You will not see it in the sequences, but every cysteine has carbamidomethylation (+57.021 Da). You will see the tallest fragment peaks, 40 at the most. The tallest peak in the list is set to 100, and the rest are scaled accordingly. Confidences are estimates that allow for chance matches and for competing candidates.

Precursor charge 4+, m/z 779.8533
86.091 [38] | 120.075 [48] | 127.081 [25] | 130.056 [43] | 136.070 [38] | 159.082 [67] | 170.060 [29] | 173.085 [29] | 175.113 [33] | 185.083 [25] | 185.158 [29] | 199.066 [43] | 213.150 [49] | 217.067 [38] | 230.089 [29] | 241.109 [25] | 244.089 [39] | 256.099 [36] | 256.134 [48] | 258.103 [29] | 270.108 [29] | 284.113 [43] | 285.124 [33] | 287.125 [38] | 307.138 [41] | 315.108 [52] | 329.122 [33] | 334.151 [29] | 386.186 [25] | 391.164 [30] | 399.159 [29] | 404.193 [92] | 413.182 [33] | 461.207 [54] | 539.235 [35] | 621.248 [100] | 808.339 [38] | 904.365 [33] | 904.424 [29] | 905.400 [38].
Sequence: ATDQSFSAETSEGVVLADFWAPWCGPCK (60%); another sequence or form (40%)
Precursor neutral mass: 3115.384 Da
Fragment annotation:
| m/z | ion |
|---|---|
| 307.138 | y2 |
| 404.193 | y3 |
| 461.207 | y4 |
| 621.248 | y5 |
| 904.365 | y7 |
| 808.339 | b8 |
| 270.108 | b3-18 |
| 399.159 | b4-17 |
| 315.108 | internal CGP |

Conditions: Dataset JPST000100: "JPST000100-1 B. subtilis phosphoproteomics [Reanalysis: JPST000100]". Material from Bacillus subtilis was analysed. Conditions of this sample: extract: phosphopeptide enrichment. Peptides were produced with trypsin as the protease. For these measurements the instrument was TripleTOF 5600.